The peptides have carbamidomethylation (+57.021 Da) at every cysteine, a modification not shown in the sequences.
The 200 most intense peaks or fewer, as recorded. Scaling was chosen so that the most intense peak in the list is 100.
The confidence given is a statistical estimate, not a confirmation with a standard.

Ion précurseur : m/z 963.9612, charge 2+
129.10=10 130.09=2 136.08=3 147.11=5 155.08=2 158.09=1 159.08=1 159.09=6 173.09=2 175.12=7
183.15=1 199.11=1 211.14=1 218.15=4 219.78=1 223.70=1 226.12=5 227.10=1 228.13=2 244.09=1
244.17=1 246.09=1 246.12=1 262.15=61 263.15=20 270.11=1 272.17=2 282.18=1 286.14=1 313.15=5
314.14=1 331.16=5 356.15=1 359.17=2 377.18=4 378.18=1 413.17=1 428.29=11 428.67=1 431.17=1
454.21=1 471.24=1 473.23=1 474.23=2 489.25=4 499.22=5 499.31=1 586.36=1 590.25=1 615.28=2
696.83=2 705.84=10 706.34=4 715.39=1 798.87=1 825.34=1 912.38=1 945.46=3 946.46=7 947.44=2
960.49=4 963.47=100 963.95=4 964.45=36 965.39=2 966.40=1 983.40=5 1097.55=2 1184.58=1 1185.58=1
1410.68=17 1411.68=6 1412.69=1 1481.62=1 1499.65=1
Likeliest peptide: ATASWPESHSSAESAPLAK [confident]
Chemical formula: C83H127N23O30; Monoisotopic mass: 1925.9119 Da; Mass error: -2.1 ppm; Bonds covered: 11 of 18; Organism: Mus musculus; Residues whose order the peaks leave open: A1-T2, A3-S4, P6-E7, S10-A12, S14-A15, P16-L17
Labelled peaks: 147.11 y1; 218.15 y2; 428.29 y4; 586.36 y6; 715.39 y7; 960.49 y10; 1097.55 y11; 1184.58 y12; 1410.68 y14; 705.84 y14²⁺; 173.09 b2; 331.16 b4; 1499.65 b15; 129.10 y1-H2O; 130.09 y1-NH3; 696.83 y14-H2O²⁺; 155.08 b2-H2O; 226.12 b3-H2O; 313.15 b4-H2O; 499.22 b5-H2O; 1481.62 b15-H2O; 963.95 p²⁺; 282.18 internal APL; 159.09 Imm-W; 706.34 y14²⁺ M+1; 1185.58 y12 M+1; 1411.68 y14 M+1; 1412.69 y14 M+2

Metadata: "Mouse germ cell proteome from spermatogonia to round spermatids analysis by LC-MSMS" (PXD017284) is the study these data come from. Sample origin: Mus musculus. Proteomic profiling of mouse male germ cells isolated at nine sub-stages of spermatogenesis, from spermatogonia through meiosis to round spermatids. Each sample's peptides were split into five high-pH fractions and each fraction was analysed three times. Conditions of this sample: material: male germ cells; fraction: fraction 1. The sample was digested using trypsin. Spectra were recorded on Q Exactive HF using HCD fragmentation.